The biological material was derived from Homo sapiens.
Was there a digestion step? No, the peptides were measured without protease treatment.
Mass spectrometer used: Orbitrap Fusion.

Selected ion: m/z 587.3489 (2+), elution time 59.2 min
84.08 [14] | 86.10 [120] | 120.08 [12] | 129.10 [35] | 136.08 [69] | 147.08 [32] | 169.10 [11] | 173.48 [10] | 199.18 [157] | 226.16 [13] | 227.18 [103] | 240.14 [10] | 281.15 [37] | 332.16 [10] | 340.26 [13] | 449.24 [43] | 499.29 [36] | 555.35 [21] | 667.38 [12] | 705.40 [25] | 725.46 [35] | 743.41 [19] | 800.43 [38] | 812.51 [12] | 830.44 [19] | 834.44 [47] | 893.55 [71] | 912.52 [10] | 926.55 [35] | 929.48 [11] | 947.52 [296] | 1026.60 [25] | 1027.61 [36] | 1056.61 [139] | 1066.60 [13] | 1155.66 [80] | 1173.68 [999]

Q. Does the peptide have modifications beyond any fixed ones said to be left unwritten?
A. None to report.

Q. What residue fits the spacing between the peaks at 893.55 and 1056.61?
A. A gap of 163.06 fits tyrosine (Y), residue mass 163.06.

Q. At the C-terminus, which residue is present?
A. Valine (V)

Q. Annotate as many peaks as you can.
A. 281.15 = y2 +YV; 449.24 = y4 +PA; 705.40 = y6 +KQ; 834.44 = y7 +E; 947.52 = y8 +L; 227.18 = b2 +LI; 340.26 = b3 +L; 725.46 = b6 +EKQ; 893.55 = b8 +PA; 1056.61 = b9 +Y; 199.18 = a2; 169.10 = internal PA; 332.16 = internal PAY; 499.29 = internal LEKQ; 84.08 = Imm-K-NH3; 86.10 = Imm-L/I; 136.08 = Imm-Y

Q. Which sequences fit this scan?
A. LILEKQPAYV (high)

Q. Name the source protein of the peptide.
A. Syndetin (VPS50, Q96JG6), residues 107 to 116.

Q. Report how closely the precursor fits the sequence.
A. We calculate m/z 587.3475, so the error is +2.3 ppm.